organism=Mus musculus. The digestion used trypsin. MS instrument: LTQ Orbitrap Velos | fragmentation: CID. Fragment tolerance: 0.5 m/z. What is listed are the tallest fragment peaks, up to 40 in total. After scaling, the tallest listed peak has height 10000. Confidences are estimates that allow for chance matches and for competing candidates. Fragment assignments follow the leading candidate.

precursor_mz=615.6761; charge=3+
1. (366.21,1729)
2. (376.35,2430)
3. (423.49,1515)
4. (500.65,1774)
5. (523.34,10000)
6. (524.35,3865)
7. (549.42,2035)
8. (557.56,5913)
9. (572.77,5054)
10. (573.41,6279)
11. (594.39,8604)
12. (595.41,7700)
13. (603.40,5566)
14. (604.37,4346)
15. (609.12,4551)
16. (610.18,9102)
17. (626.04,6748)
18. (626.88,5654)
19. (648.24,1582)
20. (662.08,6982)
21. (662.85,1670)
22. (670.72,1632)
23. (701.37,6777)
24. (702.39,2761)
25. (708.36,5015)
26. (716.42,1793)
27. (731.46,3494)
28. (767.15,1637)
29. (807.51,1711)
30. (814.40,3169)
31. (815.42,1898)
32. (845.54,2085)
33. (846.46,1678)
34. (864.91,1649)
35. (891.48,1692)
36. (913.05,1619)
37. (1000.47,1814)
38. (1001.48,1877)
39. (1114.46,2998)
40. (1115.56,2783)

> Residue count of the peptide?
11 residues in total.

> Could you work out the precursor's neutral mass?
Taking the proton mass 1.00728 off the m/z and then multiplying by 3 gives 1844.006 Da.

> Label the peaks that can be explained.
y1	376.35
y2	523.34
y3	594.39
y4	731.46
y4²⁺	366.21
y5	845.54
y5²⁺	423.49
y7²⁺	572.77
b4	701.37
b5	814.40
b6	1000.47
b7	1114.46
b7²⁺	557.56
b9²⁺	662.08
y2 iso1	524.35
b4 iso1	702.39
b5 iso1	815.42

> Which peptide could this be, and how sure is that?
(tmt)-VEQDLWNHAFK(tmt) [0.99]

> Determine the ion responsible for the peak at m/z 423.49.
The m/z 423.49 peak is y5²⁺, meaning the last 5 residues (NHAFK), charge 2+.

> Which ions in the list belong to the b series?
b4, b5, b6, b7 and b9.

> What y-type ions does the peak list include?
y1, y2, y3, y4, y5 and y7.

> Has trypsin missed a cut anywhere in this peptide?
No missed cleavages.